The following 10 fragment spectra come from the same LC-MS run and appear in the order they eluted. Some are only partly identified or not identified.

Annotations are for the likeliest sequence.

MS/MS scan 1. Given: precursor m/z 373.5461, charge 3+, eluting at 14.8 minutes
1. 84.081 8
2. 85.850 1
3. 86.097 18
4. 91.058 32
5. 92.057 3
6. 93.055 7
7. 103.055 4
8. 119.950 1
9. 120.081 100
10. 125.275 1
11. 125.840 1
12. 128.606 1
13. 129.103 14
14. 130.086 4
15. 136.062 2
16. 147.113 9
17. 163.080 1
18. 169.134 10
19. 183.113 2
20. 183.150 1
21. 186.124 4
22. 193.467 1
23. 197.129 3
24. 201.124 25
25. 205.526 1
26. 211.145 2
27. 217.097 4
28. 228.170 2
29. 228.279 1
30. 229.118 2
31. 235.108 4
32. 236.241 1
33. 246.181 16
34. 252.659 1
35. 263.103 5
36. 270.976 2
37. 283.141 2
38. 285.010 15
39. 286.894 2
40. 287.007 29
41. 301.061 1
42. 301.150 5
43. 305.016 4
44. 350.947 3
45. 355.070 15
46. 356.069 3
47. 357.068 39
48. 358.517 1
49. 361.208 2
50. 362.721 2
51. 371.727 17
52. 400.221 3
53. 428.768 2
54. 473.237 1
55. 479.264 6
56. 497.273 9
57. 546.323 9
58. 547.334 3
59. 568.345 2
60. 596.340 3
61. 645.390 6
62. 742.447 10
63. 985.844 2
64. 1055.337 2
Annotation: 120.081 is immonium F; 201.124 is internal DL-CO; 86.097 is immonium L/I; 371.727 is y7++; 246.181 is y2; 129.103 is y1-H2O; 742.447 is y7; 169.134 is internal PV-CO; 147.113 is y1; 546.323 is y5; 497.273 is internal PVGKD; 84.081 is immonium K-NH3; 645.390 is y6; 263.103 is b2; 301.150 is internal GKD; 235.108 is a2; 130.086 is y1-NH3; 186.124 is internal GK; 197.129 is internal PV; 400.221 is internal VGKD; 596.340 is internal PVGKDV; 361.208 is y3; 229.118 is internal DL; 362.721 is y7-H2O++; 211.145 is internal LP; 228.170 is y2-H2O; 183.150 is internal LP-CO; 473.237 is b4
Top candidate: FDLPVGKDVK with an M+1 precursor
Posterior probability: 0.99

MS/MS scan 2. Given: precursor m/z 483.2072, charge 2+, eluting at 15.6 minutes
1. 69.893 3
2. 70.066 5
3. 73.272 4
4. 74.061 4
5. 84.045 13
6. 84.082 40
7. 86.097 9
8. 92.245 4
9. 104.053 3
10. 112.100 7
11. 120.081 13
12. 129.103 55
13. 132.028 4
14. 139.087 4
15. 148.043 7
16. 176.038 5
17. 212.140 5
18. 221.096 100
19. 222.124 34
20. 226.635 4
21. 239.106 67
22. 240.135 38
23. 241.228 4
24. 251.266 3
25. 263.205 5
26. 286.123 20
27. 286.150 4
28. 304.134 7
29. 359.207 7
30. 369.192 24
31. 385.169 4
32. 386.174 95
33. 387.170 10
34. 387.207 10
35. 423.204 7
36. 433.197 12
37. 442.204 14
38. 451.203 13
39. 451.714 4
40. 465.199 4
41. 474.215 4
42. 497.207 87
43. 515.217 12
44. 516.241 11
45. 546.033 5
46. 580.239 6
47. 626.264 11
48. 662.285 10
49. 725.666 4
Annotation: none made
Top candidate: no peptide assigned

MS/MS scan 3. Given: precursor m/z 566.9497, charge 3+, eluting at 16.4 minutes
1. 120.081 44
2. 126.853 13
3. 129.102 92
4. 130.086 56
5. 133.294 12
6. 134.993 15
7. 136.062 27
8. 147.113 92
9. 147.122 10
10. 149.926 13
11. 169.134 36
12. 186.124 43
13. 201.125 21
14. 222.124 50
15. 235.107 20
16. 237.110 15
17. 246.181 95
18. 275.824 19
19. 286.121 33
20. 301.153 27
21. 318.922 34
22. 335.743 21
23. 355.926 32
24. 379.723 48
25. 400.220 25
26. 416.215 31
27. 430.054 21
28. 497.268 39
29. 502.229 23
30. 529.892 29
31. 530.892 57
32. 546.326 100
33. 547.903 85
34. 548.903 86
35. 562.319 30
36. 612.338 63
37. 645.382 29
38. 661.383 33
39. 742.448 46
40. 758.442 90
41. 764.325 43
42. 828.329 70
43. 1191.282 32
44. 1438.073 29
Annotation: 546.326 is y5; 246.181 is y2; 147.113 is y1; 129.102 is y1-H2O; 130.086 is y1-NH3; 742.448 is y7; 120.081 is immonium F; 301.153 is internal GKD; 400.220 is internal VGKD; 235.107 is a2
Top candidate: FDFDGFDLPVGKDVK
Posterior probability: 0.90

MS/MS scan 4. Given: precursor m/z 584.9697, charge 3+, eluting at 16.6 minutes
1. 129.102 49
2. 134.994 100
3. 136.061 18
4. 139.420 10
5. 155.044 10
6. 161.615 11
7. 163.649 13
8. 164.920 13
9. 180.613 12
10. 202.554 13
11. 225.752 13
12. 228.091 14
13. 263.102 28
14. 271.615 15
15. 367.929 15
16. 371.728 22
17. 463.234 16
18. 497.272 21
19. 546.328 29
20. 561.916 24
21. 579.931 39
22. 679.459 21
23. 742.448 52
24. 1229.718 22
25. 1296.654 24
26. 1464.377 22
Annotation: 742.448 is y7; 129.102 is y1-H2O; 546.328 is y5; 371.728 is y7++
Top candidate: KFDFDQDLPVGKDVK with an M+2 precursor
Posterior probability: 0.55
Not ruled out: KFDFDQ[+0.9840]DLPVGKDVK with an M+1 precursor, 0.05; something unlisted, 0.40

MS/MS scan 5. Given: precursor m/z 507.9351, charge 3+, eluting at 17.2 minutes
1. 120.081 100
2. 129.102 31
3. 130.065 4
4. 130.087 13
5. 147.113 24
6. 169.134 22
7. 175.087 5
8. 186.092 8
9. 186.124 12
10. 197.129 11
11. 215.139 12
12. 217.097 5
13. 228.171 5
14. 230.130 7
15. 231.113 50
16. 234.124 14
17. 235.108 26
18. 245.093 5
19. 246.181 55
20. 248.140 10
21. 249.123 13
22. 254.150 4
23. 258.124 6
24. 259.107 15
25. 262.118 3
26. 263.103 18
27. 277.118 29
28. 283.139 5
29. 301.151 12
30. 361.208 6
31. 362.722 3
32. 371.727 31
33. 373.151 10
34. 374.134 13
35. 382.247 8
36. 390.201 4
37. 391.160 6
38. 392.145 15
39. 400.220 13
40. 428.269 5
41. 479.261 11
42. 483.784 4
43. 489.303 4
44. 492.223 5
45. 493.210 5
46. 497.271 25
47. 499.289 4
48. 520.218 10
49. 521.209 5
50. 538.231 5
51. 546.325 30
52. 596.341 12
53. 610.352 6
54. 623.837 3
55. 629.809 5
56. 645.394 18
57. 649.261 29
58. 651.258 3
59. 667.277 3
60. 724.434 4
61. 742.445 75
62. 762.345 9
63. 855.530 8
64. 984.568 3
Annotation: none made
Top candidate: no confident match

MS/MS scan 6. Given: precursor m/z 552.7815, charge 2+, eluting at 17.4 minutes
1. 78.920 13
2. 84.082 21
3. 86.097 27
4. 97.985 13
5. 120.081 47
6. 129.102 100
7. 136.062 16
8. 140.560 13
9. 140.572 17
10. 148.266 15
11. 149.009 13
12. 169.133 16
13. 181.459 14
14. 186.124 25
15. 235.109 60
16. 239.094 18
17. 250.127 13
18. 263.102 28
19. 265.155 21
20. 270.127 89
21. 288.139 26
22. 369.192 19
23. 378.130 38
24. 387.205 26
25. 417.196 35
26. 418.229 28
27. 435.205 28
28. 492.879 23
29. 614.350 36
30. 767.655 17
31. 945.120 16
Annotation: 235.109 is a2; 120.081 is immonium F; 378.130 is b3; 614.350 is y6; 418.229 is y4; 263.102 is b2; 86.097 is immonium L/I; 84.082 is immonium K-NH3
Top candidate: DFDLPVGKDV
Posterior probability: 0.85
Not ruled out: something unlisted, 0.15

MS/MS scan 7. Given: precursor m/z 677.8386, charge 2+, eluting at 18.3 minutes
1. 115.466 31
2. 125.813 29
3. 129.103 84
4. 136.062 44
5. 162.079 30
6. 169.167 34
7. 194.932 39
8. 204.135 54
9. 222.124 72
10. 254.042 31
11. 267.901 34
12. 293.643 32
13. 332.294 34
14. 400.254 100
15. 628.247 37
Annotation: 400.254 is y4; 129.103 is y1-H2O; 204.135 is y2
Top candidate: KFDFDVDSPVGK with an M+1 precursor
Posterior probability: 0.60
Not ruled out: something unlisted, 0.40

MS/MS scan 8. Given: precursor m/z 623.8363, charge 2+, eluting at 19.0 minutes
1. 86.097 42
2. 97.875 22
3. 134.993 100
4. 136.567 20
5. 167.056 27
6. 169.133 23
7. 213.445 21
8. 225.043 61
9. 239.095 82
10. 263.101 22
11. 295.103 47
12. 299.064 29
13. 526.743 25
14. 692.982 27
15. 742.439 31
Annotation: 86.097 is immonium L/I; 742.439 is y7; 263.101 is b2
Top candidate: FDELPVGKDVK
Posterior probability: 0.60
Not ruled out: something unlisted, 0.40

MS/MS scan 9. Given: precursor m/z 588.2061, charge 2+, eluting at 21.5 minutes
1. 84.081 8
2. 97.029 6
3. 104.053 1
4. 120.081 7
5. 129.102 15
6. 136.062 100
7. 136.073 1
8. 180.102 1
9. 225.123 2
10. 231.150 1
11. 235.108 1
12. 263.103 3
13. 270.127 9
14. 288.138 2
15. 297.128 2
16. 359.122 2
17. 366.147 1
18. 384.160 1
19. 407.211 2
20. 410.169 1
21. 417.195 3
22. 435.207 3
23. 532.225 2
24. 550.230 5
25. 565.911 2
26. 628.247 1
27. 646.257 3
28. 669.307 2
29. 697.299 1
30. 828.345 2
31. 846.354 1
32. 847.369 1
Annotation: 270.127 is b2-H2O; 84.081 is immonium K-NH3; 120.081 is immonium F; 550.230 is b4; 417.195 is b3-H2O; 435.207 is b3; 407.211 is a3; 532.225 is b4-H2O; 288.138 is b2; 669.307 is a5; 697.299 is b5; 104.053 is immonium M
Top candidate: [+27.9949]-MKFDFDDDD
Posterior probability: 0.90

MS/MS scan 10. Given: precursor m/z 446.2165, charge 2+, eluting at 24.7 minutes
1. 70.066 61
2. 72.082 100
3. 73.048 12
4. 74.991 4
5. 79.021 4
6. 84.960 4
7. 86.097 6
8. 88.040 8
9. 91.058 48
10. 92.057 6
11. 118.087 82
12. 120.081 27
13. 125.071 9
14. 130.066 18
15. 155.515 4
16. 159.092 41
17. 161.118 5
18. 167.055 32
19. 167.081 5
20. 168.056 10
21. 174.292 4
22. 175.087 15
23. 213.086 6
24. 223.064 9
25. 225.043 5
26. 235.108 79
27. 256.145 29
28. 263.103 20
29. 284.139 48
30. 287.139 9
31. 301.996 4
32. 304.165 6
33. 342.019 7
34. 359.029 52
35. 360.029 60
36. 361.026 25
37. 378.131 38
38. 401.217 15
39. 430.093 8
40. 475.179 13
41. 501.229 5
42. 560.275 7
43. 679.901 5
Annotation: none made
Top candidate: not identified

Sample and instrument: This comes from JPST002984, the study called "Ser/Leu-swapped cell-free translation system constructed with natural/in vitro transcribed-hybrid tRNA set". Peptides translated from model mRNAs (M2/M3 with CU(U/C) or UC(U/C) codons) in an E. coli reconstituted cell-free translation system were analysed by LC-MS to assess amino acid misincorporation under a Ser/Leu-swapped genetic code. Proteolysis was carried out with trypsin. Instrument: Q Exactive, HCD.